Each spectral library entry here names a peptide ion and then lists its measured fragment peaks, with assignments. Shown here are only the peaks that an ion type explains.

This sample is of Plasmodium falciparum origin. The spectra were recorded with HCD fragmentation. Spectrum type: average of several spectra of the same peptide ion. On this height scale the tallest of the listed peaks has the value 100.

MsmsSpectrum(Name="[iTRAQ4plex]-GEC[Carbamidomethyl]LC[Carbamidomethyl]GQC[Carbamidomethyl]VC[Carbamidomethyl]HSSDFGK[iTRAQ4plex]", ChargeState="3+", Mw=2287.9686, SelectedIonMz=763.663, ions=[(110.072, 81, "H immonium"), (133.043, 55, "C(cam) immonium"), (145.109, 34, "cleaved tag"), (174.135, 8, "a(1)+"), (186.088, 14, "internal GQ"), (202.130, 10, "b(1)+"), (225.099, 11, "internal HS"), (232.112, 10, "internal C[Carbamidomethyl]V-CO"), (246.128, 7, "internal C[Carbamidomethyl]L-CO"), (260.107, 7, "internal C[Carbamidomethyl]V"), (270.103, 11, "internal C[Carbamidomethyl]H-CO"), (274.122, 8, "internal C[Carbamidomethyl]L"), (291.216, 72, "y(1)+"), (298.098, 21, "internal C[Carbamidomethyl]H"), (303.180, 12, "a(2)+"), (331.175, 21, "b(2)+"), (346.119, 19, "internal C[Carbamidomethyl]GQ"), (348.237, 55, "y(2)+"), (427.159, 8, "internal HSSD"), (452.228, 10, "y(7)-H2O++"), (461.232, 18, "y(7)++"), (463.211, 15, "a(3)+"), (491.206, 53, "b(3)+"), (495.306, 100, "y(3)+"), (532.738, 4, "y(8)-NH3++"), (541.248, 9, "y(8)++"), (576.296, 20, "a(4)+"), (604.291, 54, "b(4)+"), (610.334, 22, "y(4)+"), (670.797, 6, "y(10)++"), (679.357, 5, "y(5)-H2O+"), (697.367, 51, "y(5)+"), (757.663, 9, "precursor-H2O+++"), (757.995, 19, "precursor-NH3+++"), (766.389, 13, "y(6)-H2O+"), (784.398, 88, "y(6)+"), (821.344, 20, "b(6)+"), (897.847, 8, "b(14)++"), (903.449, 7, "y(7)-H2O+"), (921.464, 31, "y(7)+"), (949.401, 41, "b(7)+"), (1064.458, 6, "y(8)-NH3+"), (1081.491, 23, "y(8)+"), (1109.433, 17, "b(8)+"), (1180.549, 7, "y(9)+"), (1208.502, 9, "b(9)+")])
Confidence in the match: confident, 99%

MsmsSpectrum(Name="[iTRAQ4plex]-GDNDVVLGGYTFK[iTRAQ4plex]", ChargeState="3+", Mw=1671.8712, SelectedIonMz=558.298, ions=[(136.076, 100, "Y immonium"), (143.119, 3, "internal LG-CO"), (145.109, 17, "cleaved tag"), (171.114, 6, "internal LG"), (185.166, 4, "internal VL-CO"), (213.161, 2, "internal VL"), (228.136, 6, "internal LGG"), (237.125, 3, "internal YT-CO"), (265.120, 3, "internal YT"), (278.115, 3, "internal GGY"), (291.217, 81, "y(1)+"), (317.160, 5, "b(2)+"), (403.209, 3, "a(3)+"), (431.204, 7, "b(3)+"), (438.287, 36, "y(2)+"), (539.335, 25, "y(3)+"), (546.232, 82, "b(4)+"), (617.304, 6, "a(5)+"), (645.301, 52, "b(5)+"), (702.401, 5, "y(4)+"), (744.370, 28, "b(6)+"), (759.423, 8, "y(5)+"), (816.444, 19, "y(6)+"), (929.529, 5, "y(7)+")])
Confidence in the match: confident, 99%

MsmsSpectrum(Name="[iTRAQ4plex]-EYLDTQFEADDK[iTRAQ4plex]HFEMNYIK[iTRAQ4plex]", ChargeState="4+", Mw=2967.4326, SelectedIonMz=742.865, ions=[(110.071, 19, "H immonium"), (136.076, 35, "Y immonium"), (145.108, 24, "cleaved tag"), (291.215, 100, "y(1)+"), (404.299, 50, "y(2)+"), (437.217, 10, "b(2)+"), (550.300, 17, "b(3)+"), (567.365, 13, "y(3)+"), (613.308, 10, "y(8)++"), (665.326, 45, "b(4)+"), (681.406, 15, "y(4)+"), (748.362, 9, "b(5)-H2O+"), (749.417, 6, "y(9)++"), (766.370, 8, "b(5)+"), (798.409, 5, "y(10)-NH3++"), (812.454, 11, "y(5)+"), (891.442, 6, "y(12)-NH3++"), (894.433, 10, "b(6)+"), (964.474, 5, "y(13)++")])
Confidence in the match: confident, 99%

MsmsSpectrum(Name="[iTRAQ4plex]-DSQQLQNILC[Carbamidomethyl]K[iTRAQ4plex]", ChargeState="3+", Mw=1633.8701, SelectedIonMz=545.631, ions=[(133.043, 4, "C(cam) immonium"), (145.109, 29, "cleaved tag"), (260.137, 7, "b(1)+"), (291.216, 100, "y(1)+"), (347.169, 5, "b(2)+"), (434.218, 3, "y(2)-NH3+"), (447.234, 5, "a(3)+"), (451.248, 42, "y(2)+"), (457.218, 3, "b(3)-H2O+"), (475.229, 22, "b(3)+"), (564.333, 28, "y(3)+"), (575.292, 6, "a(4)+"), (586.261, 3, "b(4)-NH3+"), (603.289, 38, "b(4)+"), (677.416, 3, "y(4)+"), (716.373, 9, "b(5)+"), (791.460, 4, "y(5)+"), (844.430, 4, "b(6)+"), (958.474, 4, "b(7)+")])
Confidence in the match: confident, 99%

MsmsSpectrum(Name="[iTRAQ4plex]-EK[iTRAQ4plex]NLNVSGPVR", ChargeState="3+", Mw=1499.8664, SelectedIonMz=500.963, ions=[(145.109, 7, "cleaved tag"), (158.093, 3, "y(1)-NH3+"), (169.134, 3, "internal PV-CO"), (175.120, 7, "y(1)+"), (197.129, 2, "internal PV"), (246.157, 3, "a(1)+"), (273.679, 3, "b(2)++"), (274.153, 4, "b(1)+"), (322.187, 2, "b(3)-NH3++"), (330.701, 31, "b(3)++"), (354.215, 2, "y(3)-NH3+"), (371.241, 5, "y(3)+"), (387.243, 19, "b(4)++"), (411.237, 4, "y(4)-NH3+"), (428.263, 25, "y(4)+"), (435.260, 2, "b(5)-H2O++"), (435.751, 8, "b(5)-NH3++"), (444.265, 100, "b(5)++"), (493.800, 18, "b(6)++"), (494.960, 9, "precursor-H2O+++"), (495.290, 50, "precursor-NH3+++"), (497.285, 2, "y(5)-H2O+"), (498.272, 4, "y(5)-NH3+"), (515.295, 86, "y(5)+"), (528.309, 5, "b(7)-H2O++"), (537.316, 6, "b(7)++"), (546.352, 2, "b(2)+"), (556.821, 6, "b(8)-H2O++"), (565.826, 7, "b(8)++"), (614.367, 39, "y(6)+"), (660.395, 12, "b(3)+"), (711.382, 3, "y(7)-NH3+"), (728.409, 23, "y(7)+"), (745.485, 2, "a(4)+"), (773.481, 3, "b(4)+"), (841.494, 3, "y(8)+"), (887.523, 7, "b(5)+")])
Confidence in the match: confident, 99%